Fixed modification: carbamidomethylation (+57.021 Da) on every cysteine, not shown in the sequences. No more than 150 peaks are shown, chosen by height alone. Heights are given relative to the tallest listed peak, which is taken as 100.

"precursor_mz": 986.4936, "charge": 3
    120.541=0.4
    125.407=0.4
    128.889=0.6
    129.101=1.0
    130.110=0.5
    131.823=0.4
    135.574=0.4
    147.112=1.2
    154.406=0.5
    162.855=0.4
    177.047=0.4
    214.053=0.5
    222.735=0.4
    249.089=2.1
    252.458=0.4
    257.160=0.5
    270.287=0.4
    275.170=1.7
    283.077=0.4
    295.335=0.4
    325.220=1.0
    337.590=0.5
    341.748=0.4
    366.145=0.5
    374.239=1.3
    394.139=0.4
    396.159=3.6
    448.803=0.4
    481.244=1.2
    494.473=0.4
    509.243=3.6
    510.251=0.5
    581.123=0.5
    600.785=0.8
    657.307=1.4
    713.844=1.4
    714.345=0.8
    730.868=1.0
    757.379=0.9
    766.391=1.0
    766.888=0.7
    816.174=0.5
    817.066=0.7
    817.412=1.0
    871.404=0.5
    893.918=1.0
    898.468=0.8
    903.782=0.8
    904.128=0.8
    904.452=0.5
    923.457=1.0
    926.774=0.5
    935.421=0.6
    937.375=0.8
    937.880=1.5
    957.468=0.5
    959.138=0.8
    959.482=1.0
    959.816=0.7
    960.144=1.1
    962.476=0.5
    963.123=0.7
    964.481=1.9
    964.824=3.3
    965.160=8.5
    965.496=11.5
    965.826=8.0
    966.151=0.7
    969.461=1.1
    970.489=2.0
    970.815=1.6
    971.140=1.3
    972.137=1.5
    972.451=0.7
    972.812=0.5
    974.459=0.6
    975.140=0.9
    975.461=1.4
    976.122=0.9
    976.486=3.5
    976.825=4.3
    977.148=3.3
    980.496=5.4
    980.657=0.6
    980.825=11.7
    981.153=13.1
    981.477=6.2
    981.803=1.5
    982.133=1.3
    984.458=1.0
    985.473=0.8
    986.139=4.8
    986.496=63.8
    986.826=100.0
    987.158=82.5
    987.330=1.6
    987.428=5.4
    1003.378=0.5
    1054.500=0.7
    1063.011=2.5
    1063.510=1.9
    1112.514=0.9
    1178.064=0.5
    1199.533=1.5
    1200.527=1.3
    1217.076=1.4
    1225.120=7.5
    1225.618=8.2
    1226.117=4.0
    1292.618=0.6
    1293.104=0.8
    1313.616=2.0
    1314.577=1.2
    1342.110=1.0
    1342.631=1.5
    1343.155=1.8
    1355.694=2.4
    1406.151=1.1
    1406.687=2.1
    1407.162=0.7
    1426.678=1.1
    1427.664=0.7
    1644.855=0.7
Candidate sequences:
* TM(+15.99)FLPVKPLESNSALNSQNEHTEVQK: 90%
PTMs: oxidation on M2; Chemical formula: C127H205N35O44S; Precursor mass error: -0.4 ppm; Matched intensity: 80%; Backbone bonds with an ion: 12 of 25; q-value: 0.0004; From protein: Pre-mRNA-splicing factor cwf28 (cwf28, O43031); Position in protein: 248-273; Species: Schizosaccharomyces pombe; Neutral mass: 2956.459 Da
Peak identities: 129.10 -> y1-H2O | 147.11 -> y1 | 249.09 -> b2 | 257.16 -> y2-H2O | 275.17 -> y2 | 325.22 -> int. PVK | 374.24 -> y3 | 396.16 -> b3 | 481.24 -> a4 | 509.24 -> b4 | 510.25 -> b4 13C | 657.31 -> y11^2+ | 713.84 -> y12^2+ | 714.35 -> y12^2+ 13C | 730.87 -> b13^2+ | 757.38 -> b14-H2O^2+ | 766.39 -> b14^2+ | 766.89 -> b14^2+ 13C | 923.46 -> b17^2+ | 965.16 -> precursor-CH4SO^3+ | 965.50 -> precursor-CH4SO^3+ 13C | 965.83 -> precursor-CH4SO^3+ 13C2 | 980.50 -> precursor-H2O^3+ | 980.83 -> precursor-NH3^3+ | 981.15 -> precursor-NH3^3+ 13C | 984.46 -> y8 | 986.50 -> precursor^3+ | 986.83 -> precursor^3+ 13C | 987.16 -> precursor^3+ 13C2 | 1054.50 -> y19-NH3^2+ | 1063.01 -> y19^2+ | 1063.51 -> y19^2+ 13C | 1112.51 -> y9 | 1225.12 -> y22^2+ | 1225.62 -> y22^2+ 13C | 1226.12 -> y22^2+ 13C2 | 1292.62 -> b23^2+ | 1313.62 -> y11 | 1355.69 -> b12-H2O | 1406.15 -> b25^2+ | 1426.68 -> y12 | 1644.86 -> b15

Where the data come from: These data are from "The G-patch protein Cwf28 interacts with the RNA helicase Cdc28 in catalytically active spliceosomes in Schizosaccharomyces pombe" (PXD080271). Origin (species): Schizosaccharomyces pombe. Sample conditions: strain: h- cwf28-TAP::KanMX4; genotype: Cwf28 C-terminally TAP-tagged; material: tandem affinity purification eluate from cells; treatment: bait: Cwf28-TAP; medium: YE + 5S, 32 °C; extract: tandem affinity purification, tryptic digest. Proteolytic enzyme: trypsin. Note that the data were acquired on LTQ Orbitrap Elite with HCD fragmentation.